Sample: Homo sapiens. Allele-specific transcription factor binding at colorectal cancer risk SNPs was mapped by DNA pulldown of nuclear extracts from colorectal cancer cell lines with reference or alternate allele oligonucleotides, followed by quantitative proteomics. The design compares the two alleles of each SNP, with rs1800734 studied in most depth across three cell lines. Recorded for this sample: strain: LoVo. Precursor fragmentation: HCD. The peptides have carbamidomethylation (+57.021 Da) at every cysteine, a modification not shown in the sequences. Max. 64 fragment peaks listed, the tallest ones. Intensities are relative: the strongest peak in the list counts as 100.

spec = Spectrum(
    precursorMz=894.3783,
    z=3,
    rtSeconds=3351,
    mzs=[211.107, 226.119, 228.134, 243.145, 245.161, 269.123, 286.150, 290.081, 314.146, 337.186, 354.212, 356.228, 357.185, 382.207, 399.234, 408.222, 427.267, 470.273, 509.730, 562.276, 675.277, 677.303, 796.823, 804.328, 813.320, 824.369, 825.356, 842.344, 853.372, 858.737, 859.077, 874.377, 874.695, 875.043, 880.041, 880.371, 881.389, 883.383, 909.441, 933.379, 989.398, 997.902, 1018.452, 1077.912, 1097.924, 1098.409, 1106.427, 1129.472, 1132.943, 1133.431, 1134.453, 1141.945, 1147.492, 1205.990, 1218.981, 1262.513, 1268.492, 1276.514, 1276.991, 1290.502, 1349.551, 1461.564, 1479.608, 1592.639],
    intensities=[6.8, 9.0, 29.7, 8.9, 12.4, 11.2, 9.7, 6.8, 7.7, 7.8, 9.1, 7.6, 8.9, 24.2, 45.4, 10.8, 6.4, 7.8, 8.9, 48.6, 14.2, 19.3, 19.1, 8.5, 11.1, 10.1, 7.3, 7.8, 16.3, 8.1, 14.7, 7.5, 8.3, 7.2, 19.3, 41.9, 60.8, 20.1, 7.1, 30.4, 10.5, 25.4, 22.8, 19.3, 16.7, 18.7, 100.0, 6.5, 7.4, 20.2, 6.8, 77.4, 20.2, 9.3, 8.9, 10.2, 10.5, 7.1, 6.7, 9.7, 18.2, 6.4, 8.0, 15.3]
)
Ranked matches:
#1 [Carbamyl]-INKAGCECLNESDEHGFDNCLR - 98%
Elemental formula: C106H165N35O41S3
Bonds covered: 17 of 21
Observed mass: 2680.113 Da
Order not shown by the fragments: N10-E11, N19-R22
Fragment annotation: 562.276 (y(4)), 677.303 (y(5)), 824.369 (y(6)), 881.389 (y(7)), 1018.452 (y(8)), 509.730 (y(8)++), 1147.492 (y(9)), 1262.513 (y(10)), 1349.551 (y(11)), 675.277 (y(11)++), 1592.639 (y(13)), 796.823 (y(13)++), 853.372 (y(14)++), 933.379 (y(15)++), 997.902 (y(16)++), 1077.912 (y(17)++), 1106.427 (y(18)++), 1141.945 (y(19)++), 1205.990 (y(20)++), 804.328 (y(20)+++), 842.344 (y(21)+++), 399.234 (b(3)), 470.273 (b(4)), 1129.472 (y(9)-H2O), 1461.564 (y(12)-NH3), 1132.943 (y(19)-H2O++), 1133.431 (y(19)-NH3++), 382.207 (b(3)-NH3), 243.145 (a(2)), 228.134 (int. LN), 290.081 (int. CE)